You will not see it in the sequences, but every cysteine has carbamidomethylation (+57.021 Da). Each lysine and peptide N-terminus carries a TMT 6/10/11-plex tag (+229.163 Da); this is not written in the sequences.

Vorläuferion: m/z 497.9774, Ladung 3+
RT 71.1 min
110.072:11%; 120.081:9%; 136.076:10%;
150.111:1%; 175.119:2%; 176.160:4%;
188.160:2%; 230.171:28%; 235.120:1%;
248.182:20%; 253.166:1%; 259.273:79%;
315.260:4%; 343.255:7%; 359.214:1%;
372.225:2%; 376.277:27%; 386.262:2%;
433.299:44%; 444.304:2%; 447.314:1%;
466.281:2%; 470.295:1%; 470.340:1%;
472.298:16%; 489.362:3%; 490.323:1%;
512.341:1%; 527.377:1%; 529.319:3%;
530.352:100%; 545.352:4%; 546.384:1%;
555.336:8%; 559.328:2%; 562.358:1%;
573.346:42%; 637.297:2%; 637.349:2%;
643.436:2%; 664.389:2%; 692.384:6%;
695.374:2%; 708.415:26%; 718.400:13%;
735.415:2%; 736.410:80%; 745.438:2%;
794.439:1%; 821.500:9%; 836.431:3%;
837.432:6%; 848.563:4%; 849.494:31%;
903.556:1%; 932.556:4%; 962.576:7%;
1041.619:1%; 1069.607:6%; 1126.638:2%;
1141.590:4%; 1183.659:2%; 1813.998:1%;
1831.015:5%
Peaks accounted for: 136.08 immonium Y | 230.17 whole tag | 315.26 a1 | 343.26 b1 | 376.28 y1 | 433.30 y2 | 444.30 a2 | 472.30 b2 | 512.34 y3-18 | 530.35 y3 | 545.35 a3 | 555.34 b3-18 | 573.35 b3 | 643.44 y4 | 708.42 a4 | 718.40 b4-18 | 736.41 b4 | 821.50 a5 | 849.49 b5 | 962.58 b6 | 1041.62 b7-18
Likeliest peptide: LETYIIPGK 99%
Modifications: only the fixed ones
Chemical formula: C65[13C]8H120N12[15N]2O18
Bond coverage: 8 of 8
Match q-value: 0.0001
Observed mass: 1490.910 Da
Stretches of unproven order: none

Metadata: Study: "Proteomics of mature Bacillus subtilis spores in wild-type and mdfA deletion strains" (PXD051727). Organism: Bacillus subtilis PY79. The sample: strain: PY79; material: mature spores; extract: high pH reversed-phase peptide fraction; fraction: 6. Proteins were digested with trypsin. Acquired on Orbitrap Fusion.